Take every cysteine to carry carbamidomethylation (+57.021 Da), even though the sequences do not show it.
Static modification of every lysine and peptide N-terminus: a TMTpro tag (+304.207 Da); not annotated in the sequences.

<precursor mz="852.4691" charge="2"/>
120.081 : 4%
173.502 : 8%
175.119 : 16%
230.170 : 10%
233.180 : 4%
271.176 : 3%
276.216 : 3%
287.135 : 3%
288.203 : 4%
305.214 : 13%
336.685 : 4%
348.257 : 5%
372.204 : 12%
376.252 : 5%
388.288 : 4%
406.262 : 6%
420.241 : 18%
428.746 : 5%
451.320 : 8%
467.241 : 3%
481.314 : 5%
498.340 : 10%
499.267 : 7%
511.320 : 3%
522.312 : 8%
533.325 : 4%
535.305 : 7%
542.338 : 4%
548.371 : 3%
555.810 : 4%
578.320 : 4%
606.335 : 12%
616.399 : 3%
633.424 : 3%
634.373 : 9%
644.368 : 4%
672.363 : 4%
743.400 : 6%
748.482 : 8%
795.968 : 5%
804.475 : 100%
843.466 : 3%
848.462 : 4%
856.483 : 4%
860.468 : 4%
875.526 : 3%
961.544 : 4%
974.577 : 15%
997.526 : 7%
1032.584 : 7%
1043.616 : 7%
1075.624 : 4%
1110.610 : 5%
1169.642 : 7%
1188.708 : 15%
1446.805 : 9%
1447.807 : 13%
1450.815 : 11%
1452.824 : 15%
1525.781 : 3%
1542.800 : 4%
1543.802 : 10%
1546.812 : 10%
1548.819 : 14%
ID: TEHALLEGFNIR
P(correct): 99%
Modified residues: only the fixed ones | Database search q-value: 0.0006 | Source protein: Vacuolar protein sorting-associated protein 33B (Vps33b, Q63616) | Protein's organism: Rattus norvegicus
Peak annotations:
175.119 → y1
305.214 → intact tag
606.335 → y5
1032.584 → y9
1169.642 → y10
535.305 → b2
743.400 → b4
406.262 → b1
578.320 → b8(2+)
120.081 → immonium F
644.368 → a3
848.462 → y7
856.483 → b5
961.544 → y8
672.363 → b3
288.203 → y2
271.176 → y2-NH3
843.466 → precursor-H2O(2+)

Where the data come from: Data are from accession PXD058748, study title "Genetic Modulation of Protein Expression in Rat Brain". Sample organism: Rattus norvegicus. Conditions of this sample: material: whole brain. Proteins were subjected to digestion with trypsin. Spectra were recorded on Orbitrap Fusion using HCD fragmentation.